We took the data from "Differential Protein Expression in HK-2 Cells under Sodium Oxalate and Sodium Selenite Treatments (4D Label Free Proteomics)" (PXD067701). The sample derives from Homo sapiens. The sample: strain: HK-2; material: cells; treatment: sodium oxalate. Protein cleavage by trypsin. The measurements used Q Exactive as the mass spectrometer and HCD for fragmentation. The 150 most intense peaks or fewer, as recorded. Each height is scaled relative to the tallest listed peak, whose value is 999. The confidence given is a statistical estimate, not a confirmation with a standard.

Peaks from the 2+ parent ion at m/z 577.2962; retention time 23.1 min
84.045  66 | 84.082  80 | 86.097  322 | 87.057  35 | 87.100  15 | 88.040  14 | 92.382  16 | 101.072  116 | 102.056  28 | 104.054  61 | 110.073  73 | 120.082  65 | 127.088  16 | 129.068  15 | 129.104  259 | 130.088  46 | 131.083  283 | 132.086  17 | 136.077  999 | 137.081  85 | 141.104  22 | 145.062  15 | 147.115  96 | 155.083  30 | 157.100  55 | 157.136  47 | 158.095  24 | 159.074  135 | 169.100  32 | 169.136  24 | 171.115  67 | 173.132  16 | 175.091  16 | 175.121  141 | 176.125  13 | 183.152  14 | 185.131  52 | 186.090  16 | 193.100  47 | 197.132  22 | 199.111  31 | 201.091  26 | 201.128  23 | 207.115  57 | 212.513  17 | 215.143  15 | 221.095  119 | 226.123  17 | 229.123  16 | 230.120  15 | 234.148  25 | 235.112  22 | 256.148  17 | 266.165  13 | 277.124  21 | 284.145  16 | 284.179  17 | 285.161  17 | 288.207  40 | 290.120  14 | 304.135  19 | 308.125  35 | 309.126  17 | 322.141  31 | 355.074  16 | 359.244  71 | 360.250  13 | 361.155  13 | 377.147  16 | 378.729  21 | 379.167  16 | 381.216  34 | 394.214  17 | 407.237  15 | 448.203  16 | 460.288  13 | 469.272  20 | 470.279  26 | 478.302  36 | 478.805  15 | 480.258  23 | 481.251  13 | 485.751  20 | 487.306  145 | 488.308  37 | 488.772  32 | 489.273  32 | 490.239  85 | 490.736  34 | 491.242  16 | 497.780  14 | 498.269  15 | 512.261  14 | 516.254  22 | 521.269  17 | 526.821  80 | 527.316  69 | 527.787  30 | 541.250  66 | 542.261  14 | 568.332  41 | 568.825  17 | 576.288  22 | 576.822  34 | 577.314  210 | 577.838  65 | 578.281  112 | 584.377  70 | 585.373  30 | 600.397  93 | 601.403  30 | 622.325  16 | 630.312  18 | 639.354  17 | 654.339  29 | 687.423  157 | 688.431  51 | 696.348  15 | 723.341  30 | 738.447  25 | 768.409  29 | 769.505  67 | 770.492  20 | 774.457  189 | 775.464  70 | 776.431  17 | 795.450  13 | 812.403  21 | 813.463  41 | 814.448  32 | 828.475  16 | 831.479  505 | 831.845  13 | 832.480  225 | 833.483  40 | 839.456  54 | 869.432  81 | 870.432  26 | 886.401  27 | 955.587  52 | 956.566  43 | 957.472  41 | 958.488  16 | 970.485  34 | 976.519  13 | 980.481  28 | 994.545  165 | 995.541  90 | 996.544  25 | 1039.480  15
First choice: GVQGGTLC[+57.0215]FSK (0.99)
Mods: carbamidomethylation on C8; Molecular formula: C49H80N14O16S; Calculated monoisotopic mass: 1152.5597 Da; Intensity explained: 19%; Cleavages seen: 8 of 10; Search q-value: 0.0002; From protein: Ceramide glucosyltransferase (UGCG, Q16739); Location: 336-346; Protein's organism: Homo sapiens; Neutral mass: 1152.578 Da
Fragment assignments: 84.05 is immonium Q-17, 84.08 is immonium K-17, 86.10 is immonium L/I, 87.10 is immonium L/I M+1, 101.07 is immonium Q, 120.08 is immonium F, 129.10 is a2, 130.09 is y1-17, 147.12 is y1, 157.10 is b2, 234.15 is y2, 285.16 is b3, 381.22 is y3, 490.24 is y9-18^2, 490.74 is y9-18^2 M+1, 491.24 is y9-18^2 M+2, 541.25 is y4, 654.34 is y5, 812.40 is y7, 869.43 is y8, 870.43 is y8 M+1, 980.48 is y9-17